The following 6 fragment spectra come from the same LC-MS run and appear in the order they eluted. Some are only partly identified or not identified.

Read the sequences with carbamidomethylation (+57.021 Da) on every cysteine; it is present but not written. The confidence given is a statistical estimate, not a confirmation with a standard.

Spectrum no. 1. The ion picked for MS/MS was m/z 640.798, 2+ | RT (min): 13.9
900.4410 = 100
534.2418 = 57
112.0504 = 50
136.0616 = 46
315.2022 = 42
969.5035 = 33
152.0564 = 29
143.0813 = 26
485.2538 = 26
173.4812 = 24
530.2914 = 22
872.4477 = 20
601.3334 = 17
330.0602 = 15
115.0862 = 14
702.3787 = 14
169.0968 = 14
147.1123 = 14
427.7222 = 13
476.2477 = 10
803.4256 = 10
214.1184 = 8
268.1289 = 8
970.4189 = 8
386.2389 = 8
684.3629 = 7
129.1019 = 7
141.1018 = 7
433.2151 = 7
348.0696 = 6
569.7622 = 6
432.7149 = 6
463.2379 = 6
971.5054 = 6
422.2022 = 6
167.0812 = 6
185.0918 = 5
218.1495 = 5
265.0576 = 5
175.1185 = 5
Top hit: AAAPS[Phospho]TTAGSAPAK - near certain
Explained intensity: 52%
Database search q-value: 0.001
Explained peaks: {"a_2": 115.09, "y_1-H2O": 129.10, "internal AP-CO": 141.10, "b_2": 143.08, "y_1": 147.11, "internal AP": 169.10, "b_3": 214.12, "y_2": 218.15, "internal PS[Phospho]": 265.06, "y_3": 315.20, "y_4": 386.24, "y_11-H3PO4++": 485.25, "y_6": 530.29, "y_11++": 534.24, "y_12++": 569.76, "y_7": 601.33, "y_8-H2O": 684.36, "y_8": 702.38, "y_9": 803.43, "y_10-H3PO4": 872.45, "y_11-H3PO4": 969.50, "y_10": 970.42}

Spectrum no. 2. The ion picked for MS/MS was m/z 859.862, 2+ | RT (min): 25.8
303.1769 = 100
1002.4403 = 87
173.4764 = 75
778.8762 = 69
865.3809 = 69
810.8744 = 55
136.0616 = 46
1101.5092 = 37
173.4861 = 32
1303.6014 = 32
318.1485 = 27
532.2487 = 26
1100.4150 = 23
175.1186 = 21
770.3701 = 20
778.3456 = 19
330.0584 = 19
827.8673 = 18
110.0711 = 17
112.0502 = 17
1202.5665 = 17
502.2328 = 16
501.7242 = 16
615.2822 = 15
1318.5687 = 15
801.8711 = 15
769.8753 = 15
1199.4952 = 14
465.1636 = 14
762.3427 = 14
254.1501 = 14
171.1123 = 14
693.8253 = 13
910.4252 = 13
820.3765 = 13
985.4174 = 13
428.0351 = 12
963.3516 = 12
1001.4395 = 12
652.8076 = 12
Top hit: GLM[Oxidation]TTVHSYT[Phospho]NDQR - near certain
Explained intensity: 61%
Explained peaks: {"imm(H)": 110.07, "b_2": 171.11, "y_1": 175.12, "b_3-CH4SO": 254.15, "y_2": 303.18, "b_3": 318.15, "y_8-H3PO4++": 501.72, "b_5-H2O": 502.23, "y_4": 532.25, "y_5-H3PO4": 615.28, "y_6-H3PO4": 778.35, "p-H3PO4++": 810.87, "p-CH4SO++": 827.87, "y_7-H3PO4": 865.38, "y_7": 963.35, "y_8-H3PO4": 1002.44, "y_8": 1100.42, "y_9-H3PO4": 1101.51, "y_9": 1199.50, "y_10-H3PO4": 1202.57, "y_11-H3PO4": 1303.60, "b_12-H3PO4": 1318.57}

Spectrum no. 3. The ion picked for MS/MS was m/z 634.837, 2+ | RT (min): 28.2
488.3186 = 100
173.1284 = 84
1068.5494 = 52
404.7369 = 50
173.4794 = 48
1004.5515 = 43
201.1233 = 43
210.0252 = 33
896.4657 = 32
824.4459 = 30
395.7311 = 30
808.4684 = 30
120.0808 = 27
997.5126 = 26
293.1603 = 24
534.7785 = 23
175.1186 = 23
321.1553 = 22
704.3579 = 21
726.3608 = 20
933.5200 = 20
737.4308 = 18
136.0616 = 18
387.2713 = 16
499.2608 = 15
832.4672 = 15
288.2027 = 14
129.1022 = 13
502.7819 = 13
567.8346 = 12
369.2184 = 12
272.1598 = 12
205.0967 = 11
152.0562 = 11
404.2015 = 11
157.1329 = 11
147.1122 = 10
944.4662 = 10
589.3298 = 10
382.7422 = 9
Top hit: TVATGIEM[Oxidation]FRK - near certain
Explained intensity: 44%
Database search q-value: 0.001
Explained peaks: {"imm(F)": 120.08, "y_1-H2O": 129.10, "y_1": 147.11, "a_2": 173.13, "b_2": 201.12, "b_3": 272.16, "y_8++": 499.26, "y_9-CH4SO++": 502.78, "y_9++": 534.78, "y_5": 726.36, "y_7-CH4SO": 832.47, "y_7": 896.47, "y_8-CH4SO": 933.52, "y_8": 997.51, "y_9-CH4SO": 1004.55, "y_9": 1068.55}

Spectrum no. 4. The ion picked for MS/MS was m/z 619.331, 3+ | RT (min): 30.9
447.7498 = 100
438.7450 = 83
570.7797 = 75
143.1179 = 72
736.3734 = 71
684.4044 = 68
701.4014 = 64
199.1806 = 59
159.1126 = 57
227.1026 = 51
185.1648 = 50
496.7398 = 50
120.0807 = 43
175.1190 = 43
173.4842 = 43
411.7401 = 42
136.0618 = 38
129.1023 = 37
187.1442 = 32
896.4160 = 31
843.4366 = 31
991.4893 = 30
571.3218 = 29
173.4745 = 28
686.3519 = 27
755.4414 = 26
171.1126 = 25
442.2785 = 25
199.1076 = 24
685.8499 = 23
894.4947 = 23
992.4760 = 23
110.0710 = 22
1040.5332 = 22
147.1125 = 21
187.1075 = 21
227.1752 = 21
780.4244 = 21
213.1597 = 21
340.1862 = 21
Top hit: GITITSAATTAQWKNHR - very likely
Explained intensity: 21%
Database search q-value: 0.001
Explained peaks: {"imm(H)": 110.07, "a_2": 143.12, "b_2": 171.11, "y_1": 175.12, "y_12++": 685.85, "y_12++ M+1": 686.35, "y_13++": 736.37, "y_15++": 843.44, "y_8": 1040.53}

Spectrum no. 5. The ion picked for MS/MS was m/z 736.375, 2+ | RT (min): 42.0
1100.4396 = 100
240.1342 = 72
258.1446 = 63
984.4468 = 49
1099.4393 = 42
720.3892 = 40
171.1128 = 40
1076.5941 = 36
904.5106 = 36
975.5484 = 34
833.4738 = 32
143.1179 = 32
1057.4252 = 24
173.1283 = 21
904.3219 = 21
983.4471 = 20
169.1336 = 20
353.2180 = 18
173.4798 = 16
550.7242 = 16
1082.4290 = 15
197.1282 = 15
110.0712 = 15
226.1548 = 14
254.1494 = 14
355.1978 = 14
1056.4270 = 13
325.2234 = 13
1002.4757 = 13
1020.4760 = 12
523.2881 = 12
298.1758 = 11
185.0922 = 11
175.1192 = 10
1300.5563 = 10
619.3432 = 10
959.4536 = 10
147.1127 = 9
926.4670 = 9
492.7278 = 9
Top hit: T[Phospho]TLTAAITSVQASK - likely or TT[Phospho]LTAAITSVQASK - long shot
Positional isomers that this scan does not fully resolve.
Explained peaks, taking the likeliest candidate: {"y_1": 147.11, "b_2-H3PO4": 185.09, "b_3-H3PO4": 298.18, "y_6": 619.34, "y_7": 720.39, "y_8": 833.47, "y_9": 904.51, "y_10": 975.55, "y_11": 1076.59}

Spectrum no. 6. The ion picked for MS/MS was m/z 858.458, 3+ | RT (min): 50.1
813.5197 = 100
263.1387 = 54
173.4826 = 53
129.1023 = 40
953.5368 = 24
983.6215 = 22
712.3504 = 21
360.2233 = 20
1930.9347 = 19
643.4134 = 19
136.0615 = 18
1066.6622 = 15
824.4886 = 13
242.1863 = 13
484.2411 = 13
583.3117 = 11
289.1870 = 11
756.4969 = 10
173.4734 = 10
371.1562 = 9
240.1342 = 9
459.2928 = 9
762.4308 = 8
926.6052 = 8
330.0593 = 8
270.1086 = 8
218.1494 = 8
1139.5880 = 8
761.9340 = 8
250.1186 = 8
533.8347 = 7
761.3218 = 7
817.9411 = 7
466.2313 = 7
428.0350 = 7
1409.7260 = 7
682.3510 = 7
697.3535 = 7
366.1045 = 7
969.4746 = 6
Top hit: LKPGDTIVEPTSGNT[Phospho]GIGLALVAAAK - very likely
Explained intensity: 62%
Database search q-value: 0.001
Explained peaks: {"y_1-H2O": 129.10, "y_2": 218.15, "b_2": 242.19, "internal PGD": 270.11, "y_3": 289.19, "y_4": 360.22, "internal PGDT": 371.16, "y_5": 459.29, "internal PGDTI": 484.24, "y_12-H3PO4++": 533.83, "internal PGDTIV": 583.31, "y_7": 643.41, "y_8": 756.50, "y_17-H3PO4++": 761.93, "y_17-H3PO4++ M+1": 762.43, "y_9": 813.52, "b_8": 824.49, "y_10": 926.61, "b_9": 953.54, "y_11": 983.62, "y_12-H3PO4": 1066.66, "b_14": 1409.73, "b_19": 1930.93}

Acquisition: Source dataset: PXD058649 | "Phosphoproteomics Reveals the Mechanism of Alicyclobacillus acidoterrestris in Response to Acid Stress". The sample is from Alicyclobacillus acidoterrestris. Sample conditions: material: cells; medium: AAM medium. Protease: trypsin. Tandem mass spectra were obtained on Q Exactive HF by means of HCD fragmentation.